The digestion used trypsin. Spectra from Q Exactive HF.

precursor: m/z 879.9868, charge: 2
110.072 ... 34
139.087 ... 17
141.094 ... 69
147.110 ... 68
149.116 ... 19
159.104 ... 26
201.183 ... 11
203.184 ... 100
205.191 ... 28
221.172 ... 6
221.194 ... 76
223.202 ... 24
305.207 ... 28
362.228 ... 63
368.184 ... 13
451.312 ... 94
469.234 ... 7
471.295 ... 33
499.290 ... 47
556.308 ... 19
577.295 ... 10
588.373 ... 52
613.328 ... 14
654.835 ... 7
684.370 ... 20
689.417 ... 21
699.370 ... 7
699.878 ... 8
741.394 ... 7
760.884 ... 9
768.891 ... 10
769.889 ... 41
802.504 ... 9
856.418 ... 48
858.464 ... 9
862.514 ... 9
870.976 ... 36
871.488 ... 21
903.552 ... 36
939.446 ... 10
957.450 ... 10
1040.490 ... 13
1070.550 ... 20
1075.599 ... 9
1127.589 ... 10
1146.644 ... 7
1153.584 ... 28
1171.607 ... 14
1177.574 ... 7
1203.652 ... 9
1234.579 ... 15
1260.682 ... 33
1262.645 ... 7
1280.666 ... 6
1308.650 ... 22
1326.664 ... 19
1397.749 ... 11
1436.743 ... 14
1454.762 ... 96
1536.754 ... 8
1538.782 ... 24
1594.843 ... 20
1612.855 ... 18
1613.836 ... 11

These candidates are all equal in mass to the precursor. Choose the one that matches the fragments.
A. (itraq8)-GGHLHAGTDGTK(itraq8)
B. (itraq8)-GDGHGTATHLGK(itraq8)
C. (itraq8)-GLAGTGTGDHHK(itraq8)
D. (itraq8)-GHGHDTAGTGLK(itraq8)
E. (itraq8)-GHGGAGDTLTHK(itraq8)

E: (itraq8)-GHGGAGDTLTHK(itraq8). Number of matched b and y ions: 8 for A, 6 for B, 8 for C, 10 for D and 23 for E.

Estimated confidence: almost certain
Peak labels:
451.312 → y1
362.228 → b1
588.373 → y2
856.418 → b7
499.290 → b2
870.976 → precursor-18^2
903.552 → y5
110.072 → H immonium
1260.682 → y10
471.295 → a2
1153.584 → b10-18
1308.650 → b11
871.488 → precursor-17^2
689.417 → y3
1070.550 → b9
684.370 → b5
556.308 → b3
1171.607 → b10
613.328 → b4
1397.749 → y11
939.446 → b8-18
957.450 → b8
577.295 → b10-18^2
1075.599 → y7
1203.652 → y9
802.504 → y4
699.878 → y11^2+i
654.835 → b11^2
1146.644 → y8
699.370 → y11^2
741.394 → b6
1280.666 → a11